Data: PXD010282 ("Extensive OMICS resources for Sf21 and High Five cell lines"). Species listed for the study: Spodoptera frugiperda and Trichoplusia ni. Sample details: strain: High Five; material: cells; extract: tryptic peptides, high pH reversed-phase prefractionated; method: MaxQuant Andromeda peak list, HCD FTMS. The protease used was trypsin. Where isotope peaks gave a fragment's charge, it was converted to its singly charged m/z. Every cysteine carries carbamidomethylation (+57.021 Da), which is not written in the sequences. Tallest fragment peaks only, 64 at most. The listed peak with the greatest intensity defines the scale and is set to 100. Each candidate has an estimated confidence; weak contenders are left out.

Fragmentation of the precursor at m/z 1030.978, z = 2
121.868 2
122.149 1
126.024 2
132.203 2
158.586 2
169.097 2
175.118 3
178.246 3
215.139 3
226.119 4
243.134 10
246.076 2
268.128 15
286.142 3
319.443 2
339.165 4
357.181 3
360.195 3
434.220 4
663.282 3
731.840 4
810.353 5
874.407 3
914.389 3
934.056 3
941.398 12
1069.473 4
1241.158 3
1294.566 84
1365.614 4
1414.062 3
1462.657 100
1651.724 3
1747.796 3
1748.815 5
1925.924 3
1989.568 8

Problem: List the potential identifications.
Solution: IEAPSTPAPQQMFNDMQR
Conf.: 99%

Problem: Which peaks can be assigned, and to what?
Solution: {"int. AP": 169.097, "y1": 175.118, "a2": 215.139, "int. PQ": 226.119, "b2": 243.134, "int. PST-H2O": 268.128, "int. PST": 286.142, "y3": 434.220, "y5": 663.282, "y12++": 731.840, "y6": 810.353, "y15++": 874.407, "y7": 941.398, "y8": 1069.473, "y10": 1294.566, "y11": 1365.614, "y12": 1462.657, "y15": 1747.796}

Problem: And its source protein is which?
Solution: Histone-lysine N-methyltransferase 2C-like (LOC113500809, A0A7E5W9Z4, Trichoplusia ni), residues 1868 to 1885.